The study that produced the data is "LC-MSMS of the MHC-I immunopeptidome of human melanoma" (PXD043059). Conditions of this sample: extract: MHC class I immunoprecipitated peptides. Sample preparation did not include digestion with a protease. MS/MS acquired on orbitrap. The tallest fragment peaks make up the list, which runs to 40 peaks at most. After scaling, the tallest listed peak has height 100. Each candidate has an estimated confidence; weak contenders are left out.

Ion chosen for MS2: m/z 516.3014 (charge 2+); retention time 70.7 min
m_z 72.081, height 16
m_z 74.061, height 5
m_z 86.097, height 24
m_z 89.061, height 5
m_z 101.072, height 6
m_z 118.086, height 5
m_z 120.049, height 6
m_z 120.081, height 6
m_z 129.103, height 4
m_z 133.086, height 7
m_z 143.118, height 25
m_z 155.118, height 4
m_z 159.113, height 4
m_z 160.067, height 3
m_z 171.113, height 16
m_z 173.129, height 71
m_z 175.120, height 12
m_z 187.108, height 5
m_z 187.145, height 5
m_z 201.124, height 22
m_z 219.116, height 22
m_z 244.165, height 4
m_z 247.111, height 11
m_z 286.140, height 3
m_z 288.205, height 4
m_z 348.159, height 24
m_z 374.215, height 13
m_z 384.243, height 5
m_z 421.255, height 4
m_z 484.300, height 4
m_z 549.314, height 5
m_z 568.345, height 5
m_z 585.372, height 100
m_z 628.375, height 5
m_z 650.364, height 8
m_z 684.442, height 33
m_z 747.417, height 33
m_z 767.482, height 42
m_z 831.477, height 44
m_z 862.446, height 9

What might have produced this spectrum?
TVM[+15.9949]VPSLLR, 99%

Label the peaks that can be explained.
72.081 V immonium | 74.061 a1 | 86.097 L/I immonium | 173.129 a2 | 175.120 y1 | 201.124 b2 | 219.116 internal VM[+15.9949]-CO | 247.111 internal VM[+15.9949] | 288.205 y2 | 348.159 b3 | 484.300 prec-CH4SO++ | 568.345 y5-NH3 | 585.372 y5 | 684.442 y6 | 767.482 y7-CH4SO | 831.477 y7

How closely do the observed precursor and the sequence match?
Theoretical m/z = 516.2995, thus error = +3.6 ppm.

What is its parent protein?
Mid1-interacting protein 1 (MID1IP1, Q9NPA3), residues 31 to 39.